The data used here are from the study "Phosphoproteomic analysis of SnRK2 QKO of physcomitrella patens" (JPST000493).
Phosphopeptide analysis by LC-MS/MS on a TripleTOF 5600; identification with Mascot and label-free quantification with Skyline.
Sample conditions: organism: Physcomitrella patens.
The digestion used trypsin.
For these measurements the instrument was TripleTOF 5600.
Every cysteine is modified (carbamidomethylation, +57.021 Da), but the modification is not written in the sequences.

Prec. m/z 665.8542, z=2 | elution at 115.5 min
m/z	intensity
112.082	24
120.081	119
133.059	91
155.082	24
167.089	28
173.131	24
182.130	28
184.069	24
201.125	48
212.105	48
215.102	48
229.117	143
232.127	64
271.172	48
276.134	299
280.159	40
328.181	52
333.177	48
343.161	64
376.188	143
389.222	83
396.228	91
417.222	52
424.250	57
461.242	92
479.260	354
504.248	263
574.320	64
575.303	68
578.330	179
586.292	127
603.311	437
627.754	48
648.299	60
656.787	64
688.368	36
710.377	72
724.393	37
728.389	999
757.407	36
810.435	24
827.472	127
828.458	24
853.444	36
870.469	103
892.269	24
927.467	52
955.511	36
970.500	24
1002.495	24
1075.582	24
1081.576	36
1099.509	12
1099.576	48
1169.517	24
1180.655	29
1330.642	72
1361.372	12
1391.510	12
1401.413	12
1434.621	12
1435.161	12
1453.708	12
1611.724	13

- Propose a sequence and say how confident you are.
  DLFQVPGIGATVN
Certainty: 0.99

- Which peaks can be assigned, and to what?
  120.081 is immonium F, 133.059 is y1, 155.082 is internal PG, 201.125 is a2, 215.102 is y2-17, 229.117 is b2, 232.127 is y2, 276.134 is internal FQ, 333.177 is y3, 376.188 is b3, 461.242 is y5, 504.248 is b4, 574.320 is y6, 586.292 is b5-17, 603.311 is b5, 710.377 is y8-18, 728.389 is y8, 810.435 is y9-17, 827.472 is y9, 853.444 is b8-17, 870.469 is b8, 955.511 is y10, 1081.576 is b11-18, 1099.576 is b11, 1180.655 is b12-18